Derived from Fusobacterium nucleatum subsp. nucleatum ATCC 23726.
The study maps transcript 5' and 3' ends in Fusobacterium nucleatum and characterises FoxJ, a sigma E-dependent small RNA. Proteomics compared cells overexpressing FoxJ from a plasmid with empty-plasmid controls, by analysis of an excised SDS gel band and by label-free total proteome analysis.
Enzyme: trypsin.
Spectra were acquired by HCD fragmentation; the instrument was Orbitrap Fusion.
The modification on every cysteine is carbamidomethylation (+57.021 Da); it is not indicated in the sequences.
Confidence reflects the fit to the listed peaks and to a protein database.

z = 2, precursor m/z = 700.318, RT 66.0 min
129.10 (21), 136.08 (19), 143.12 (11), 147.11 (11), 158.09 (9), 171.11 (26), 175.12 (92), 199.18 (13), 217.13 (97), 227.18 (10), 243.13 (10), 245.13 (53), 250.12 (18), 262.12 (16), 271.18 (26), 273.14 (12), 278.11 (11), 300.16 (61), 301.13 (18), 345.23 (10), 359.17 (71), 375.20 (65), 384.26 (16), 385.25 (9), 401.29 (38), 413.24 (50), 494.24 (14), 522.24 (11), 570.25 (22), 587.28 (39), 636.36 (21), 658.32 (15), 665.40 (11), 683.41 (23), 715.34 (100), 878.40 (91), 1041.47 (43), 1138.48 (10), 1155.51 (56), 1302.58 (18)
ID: PFNYYGAPDAER
Match confidence: high, 99%
Runners-up: none found
Calculated mass: 1398.6204 Da
Bonds covered: 9 of 11
Neutral mass: 1398.621 Da
Identified fragments: y7 = 715.34; a2 = 217.13; y1 = 175.12; y8 = 878.40; b3 = 359.17; y3 = 375.20; y10 = 1155.51; b2 = 245.13; y9 = 1041.47; y5 = 587.28; y5-NH3 = 570.25; Imm-Y = 136.08; int. NY-CO = 250.12; y11 = 1302.58; int. FN = 262.12; y6 = 658.32; a4 = 494.24; b4 = 522.24; int. NY = 278.11; y10-NH3 = 1138.48; y1-NH3 = 158.09